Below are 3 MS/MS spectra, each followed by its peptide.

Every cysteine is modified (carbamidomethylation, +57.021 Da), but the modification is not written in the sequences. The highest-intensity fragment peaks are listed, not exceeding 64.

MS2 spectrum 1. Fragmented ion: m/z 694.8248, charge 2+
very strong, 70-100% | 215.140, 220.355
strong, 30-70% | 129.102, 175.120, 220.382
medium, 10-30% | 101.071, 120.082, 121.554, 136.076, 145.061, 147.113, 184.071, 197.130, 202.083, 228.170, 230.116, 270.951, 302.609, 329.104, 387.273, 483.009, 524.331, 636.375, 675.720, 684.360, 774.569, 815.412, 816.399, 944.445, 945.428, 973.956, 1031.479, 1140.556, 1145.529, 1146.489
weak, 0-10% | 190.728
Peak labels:
ion	m/z
y1	175.120
a2	215.140
y3	387.273
y4	524.331
y5	684.360
y6	815.412
y7	944.445
y8	1031.479
y9	1145.529
Candidate peptides: {"EINSEMCHIVR picked at isotope +1": "very likely"}
Modifications: only the fixed ones | Calculated mass: 1386.6384 Da | Explained intensity: 31% | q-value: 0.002 | Precursor neutral mass: 1387.635 Da (M+1 peak)

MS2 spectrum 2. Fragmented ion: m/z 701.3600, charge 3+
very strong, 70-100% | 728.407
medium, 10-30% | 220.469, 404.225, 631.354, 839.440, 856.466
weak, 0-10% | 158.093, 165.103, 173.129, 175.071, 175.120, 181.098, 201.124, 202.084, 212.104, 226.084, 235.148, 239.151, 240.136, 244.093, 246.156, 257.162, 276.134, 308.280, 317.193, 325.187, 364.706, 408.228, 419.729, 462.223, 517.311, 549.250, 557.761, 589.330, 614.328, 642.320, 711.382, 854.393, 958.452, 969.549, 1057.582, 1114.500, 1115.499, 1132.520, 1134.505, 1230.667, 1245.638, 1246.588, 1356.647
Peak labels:
ion	m/z
y1-NH3	158.093
int SI-CO	173.129
int SS	175.071
y1	175.120
int SI	201.124
int NS	202.084
int PN	212.104
int EN-H2O	226.084
b2-H2O	239.151
b2-NH3	240.136
int EN	244.093
y2	246.156
b2	257.162
y3	317.193
int PNL	325.187
y7++	364.706
y4	404.225
y8-H2O++	419.729
y5	517.311
b10-H2O++	557.761
y6-NH3	614.328
y6	631.354
y7-NH3	711.382
y7	728.407
y8-NH3	839.440
b7-NH3	854.393
y8	856.466
b8	958.452
y9	969.549
b10-H2O	1114.500
b10-NH3	1115.499
b10	1132.520
b12-NH3	1356.647
Candidate peptides: {"KQKENENSSSIQPNLSAAR picked at isotope +1": "near certain"}
Modifications: none | Calculated mass: 2100.0560 Da | Explained intensity: 84% | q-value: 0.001 | Precursor neutral mass: 2101.058 Da (M+1 peak)

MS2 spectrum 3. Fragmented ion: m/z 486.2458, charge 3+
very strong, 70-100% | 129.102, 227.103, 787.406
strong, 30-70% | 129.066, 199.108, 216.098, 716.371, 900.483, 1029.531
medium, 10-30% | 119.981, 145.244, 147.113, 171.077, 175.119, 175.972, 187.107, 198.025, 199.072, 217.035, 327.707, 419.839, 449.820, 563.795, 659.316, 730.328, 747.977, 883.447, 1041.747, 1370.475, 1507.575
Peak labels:
ion	m/z
y1-H2O	129.102
y1	147.113
b2-NH3	199.072
b2	216.098
y11++	563.795
y7	716.371
y8	787.406
y9	900.483
y10	1029.531
Candidate peptides: {"TNNPELAGDRSGPK picked at isotope +1": "near certain"}
Modifications: none | Calculated mass: 1454.7114 Da | Explained intensity: 46% | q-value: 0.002 | Precursor neutral mass: 1455.716 Da (M+1 peak)

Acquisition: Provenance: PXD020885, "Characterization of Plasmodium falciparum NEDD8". The sample analysed here came from Saccharomyces cerevisiae. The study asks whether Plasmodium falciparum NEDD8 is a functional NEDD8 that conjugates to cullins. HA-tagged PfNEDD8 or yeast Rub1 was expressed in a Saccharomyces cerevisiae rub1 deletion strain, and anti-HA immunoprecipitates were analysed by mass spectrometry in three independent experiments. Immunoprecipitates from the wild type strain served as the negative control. The sample: strain: BY4741; material: anti-HA immunoprecipitate of cell lysate; genotype: rub1 deletion expressing HA-tagged yeast Rub1; treatment: anti-HA immunoprecipitation; medium: YPD; extract: in-gel tryptic digest. The proteins underwent trypsin digestion. MS2 spectra: HCD, acquired on Q Exactive HF.